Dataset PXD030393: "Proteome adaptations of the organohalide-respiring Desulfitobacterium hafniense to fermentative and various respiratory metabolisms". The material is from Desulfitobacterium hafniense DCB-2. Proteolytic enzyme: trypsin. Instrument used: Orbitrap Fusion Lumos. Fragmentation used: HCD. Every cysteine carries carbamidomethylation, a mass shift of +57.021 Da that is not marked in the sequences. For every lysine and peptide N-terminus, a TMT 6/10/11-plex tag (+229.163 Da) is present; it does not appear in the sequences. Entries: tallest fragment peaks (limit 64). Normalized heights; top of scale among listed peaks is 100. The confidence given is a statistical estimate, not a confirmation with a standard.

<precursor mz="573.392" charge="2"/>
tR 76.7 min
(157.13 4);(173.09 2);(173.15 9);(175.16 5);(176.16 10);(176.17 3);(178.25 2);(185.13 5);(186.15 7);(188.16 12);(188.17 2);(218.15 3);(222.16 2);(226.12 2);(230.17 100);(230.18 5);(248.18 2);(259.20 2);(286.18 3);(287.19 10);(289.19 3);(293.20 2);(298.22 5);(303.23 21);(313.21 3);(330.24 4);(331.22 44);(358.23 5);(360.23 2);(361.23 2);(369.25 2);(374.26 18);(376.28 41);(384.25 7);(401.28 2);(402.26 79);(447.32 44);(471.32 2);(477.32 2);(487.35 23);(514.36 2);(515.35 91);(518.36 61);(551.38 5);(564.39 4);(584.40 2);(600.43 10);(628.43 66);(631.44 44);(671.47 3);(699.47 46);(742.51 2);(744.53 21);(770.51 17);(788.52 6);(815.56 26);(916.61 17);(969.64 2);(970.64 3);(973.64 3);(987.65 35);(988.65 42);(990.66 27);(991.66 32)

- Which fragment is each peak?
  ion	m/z
int. AL-CO	157.13
int. AL	185.13
intact tag	230.17
int. ALL	298.22
a(1)	303.23
b(1)	331.22
int. ALLA	369.25
a(2)	374.26
y(1)	376.28
b(2)-H2O	384.25
b(2)	402.26
y(2)	447.32
a(3)	487.35
b(3)	515.35
y(3)	518.36
parent-H2O++	564.39
a(4)	600.43
b(4)	628.43
y(4)	631.44
a(5)	671.47
b(5)	699.47
a(6)	742.51
y(5)	744.53
b(6)	770.51
y(6)	815.56

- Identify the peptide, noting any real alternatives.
  TALLAAK [0.99]

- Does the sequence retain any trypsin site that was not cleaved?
  No missed sites.